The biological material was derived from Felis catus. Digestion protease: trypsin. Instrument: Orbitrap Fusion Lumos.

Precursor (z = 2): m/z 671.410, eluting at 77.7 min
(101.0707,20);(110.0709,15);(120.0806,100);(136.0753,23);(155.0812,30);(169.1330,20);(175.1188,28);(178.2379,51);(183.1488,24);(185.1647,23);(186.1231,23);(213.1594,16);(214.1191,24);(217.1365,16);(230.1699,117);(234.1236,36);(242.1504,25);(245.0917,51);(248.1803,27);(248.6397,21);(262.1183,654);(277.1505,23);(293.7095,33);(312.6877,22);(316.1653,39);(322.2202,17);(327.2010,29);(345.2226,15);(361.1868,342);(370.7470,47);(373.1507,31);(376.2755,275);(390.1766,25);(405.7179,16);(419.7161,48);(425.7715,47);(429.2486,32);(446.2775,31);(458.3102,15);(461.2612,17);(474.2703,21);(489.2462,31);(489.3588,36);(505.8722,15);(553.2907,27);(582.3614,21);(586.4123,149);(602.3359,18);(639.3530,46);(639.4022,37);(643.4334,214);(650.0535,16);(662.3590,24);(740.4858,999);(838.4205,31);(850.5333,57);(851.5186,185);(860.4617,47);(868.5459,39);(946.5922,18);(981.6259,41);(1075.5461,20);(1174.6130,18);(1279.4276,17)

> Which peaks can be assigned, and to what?
740.4858 [y5], 262.1183 [b2], 361.1868 [b3], 376.2755 [y1], 643.4334 [y4], 851.5186 [y6-NH3], 586.4123 [y3], 230.1699 [cleaved tag], 120.0806 [imm. F], 245.0917 [b2-NH3], 370.7470 [y5^2+], 981.6259 [y7], 868.5459 [y6], 234.1236 [a2], 489.3588 [y2], 446.2775 [a4], 155.0812 [PG internal], 327.2010 [NVI internal], 242.1504 [IQ internal], 214.1191 [NV internal], 186.1231 [NV-CO internal], 185.1647 [VI-CO internal], 474.2703 [b4], 101.0707 [imm. Q], 213.1594 [VI internal]

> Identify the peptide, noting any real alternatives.
FNVIQPGPIK[TMT6plex], probability 99%

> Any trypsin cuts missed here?
There are none.